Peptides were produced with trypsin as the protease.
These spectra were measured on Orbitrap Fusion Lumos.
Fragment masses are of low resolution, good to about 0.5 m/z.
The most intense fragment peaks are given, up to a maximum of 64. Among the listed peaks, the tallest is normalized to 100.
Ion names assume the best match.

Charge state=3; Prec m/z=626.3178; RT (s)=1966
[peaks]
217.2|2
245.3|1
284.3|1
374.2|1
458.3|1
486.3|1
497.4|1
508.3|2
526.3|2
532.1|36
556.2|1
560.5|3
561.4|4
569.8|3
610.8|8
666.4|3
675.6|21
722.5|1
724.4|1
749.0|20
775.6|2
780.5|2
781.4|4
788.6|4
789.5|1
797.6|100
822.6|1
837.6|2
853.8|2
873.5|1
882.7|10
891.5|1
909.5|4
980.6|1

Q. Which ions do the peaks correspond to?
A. 532.1 = y13(3+), 560.5 = y4, 561.4 = y9(2+), 569.8 = y14(3+), 610.8 = y10(2+), 666.4 = y11-18(2+), 675.6 = y5 or y11(2+), 749.0 = y12(2+), 797.6 = y13(2+), 882.7 = y15(2+)

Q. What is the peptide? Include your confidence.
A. LGIPFEVEESTDRTQR
Estimated confidence: 99%

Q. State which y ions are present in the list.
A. y4, y9, y10, y12, y13, y14 and y15.

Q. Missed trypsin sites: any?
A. 1 left uncut: after R13.

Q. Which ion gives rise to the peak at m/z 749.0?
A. m/z 749.0 is assigned as y12(2+), that is, the last 12 residues (FEVEESTDRTQR), charge 2+.